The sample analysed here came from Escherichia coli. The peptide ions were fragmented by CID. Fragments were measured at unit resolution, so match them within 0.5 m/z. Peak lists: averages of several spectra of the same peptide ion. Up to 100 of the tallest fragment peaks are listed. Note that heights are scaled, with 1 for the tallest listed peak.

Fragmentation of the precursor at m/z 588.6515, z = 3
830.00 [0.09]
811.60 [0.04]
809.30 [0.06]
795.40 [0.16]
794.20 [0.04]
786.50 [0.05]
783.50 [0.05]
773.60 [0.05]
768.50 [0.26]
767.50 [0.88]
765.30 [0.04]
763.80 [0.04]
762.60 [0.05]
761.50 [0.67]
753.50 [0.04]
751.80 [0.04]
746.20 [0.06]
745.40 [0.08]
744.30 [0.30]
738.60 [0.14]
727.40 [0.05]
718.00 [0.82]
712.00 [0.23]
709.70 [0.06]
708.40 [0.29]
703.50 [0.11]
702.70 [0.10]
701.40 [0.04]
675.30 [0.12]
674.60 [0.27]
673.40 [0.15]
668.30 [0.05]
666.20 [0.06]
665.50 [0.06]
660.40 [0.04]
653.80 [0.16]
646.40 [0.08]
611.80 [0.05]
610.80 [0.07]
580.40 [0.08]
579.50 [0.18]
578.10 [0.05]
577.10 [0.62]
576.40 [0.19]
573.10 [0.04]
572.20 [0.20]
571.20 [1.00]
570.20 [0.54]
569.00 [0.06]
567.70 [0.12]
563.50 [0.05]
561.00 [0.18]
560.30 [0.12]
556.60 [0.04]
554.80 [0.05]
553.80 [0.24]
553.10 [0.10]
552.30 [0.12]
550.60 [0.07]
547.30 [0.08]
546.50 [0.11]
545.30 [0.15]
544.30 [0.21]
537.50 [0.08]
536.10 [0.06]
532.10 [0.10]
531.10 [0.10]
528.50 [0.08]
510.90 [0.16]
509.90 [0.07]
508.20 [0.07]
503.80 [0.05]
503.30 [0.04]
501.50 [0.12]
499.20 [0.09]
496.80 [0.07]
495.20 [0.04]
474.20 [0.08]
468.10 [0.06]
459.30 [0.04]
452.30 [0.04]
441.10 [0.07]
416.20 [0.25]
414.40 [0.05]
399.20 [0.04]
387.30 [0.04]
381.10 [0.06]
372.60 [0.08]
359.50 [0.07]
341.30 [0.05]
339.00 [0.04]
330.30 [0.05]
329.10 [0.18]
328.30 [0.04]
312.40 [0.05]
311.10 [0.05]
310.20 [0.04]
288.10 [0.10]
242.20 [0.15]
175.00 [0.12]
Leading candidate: LQTDLHIDGNLQQLR (confidence 0.98)
Elemental formula: C75H126N24O25
Intensity explained: 20%
Protein: Flap endonuclease Xni (ygdG, P38506)
Peaks accounted for:
| m/z | ion |
|---|---|
| 175.00 | y1 |
| 242.20 | b2 |
| 288.10 | y2 |
| 416.20 | y3 |
| 544.30 | y4 |
| 571.20 | b5 |
| 572.20 | b5 isotope |
| 653.80 | y11^2+ |
| 675.30 | b12^2+ |
| 708.40 | b6 |
| 795.40 | b14^2+ |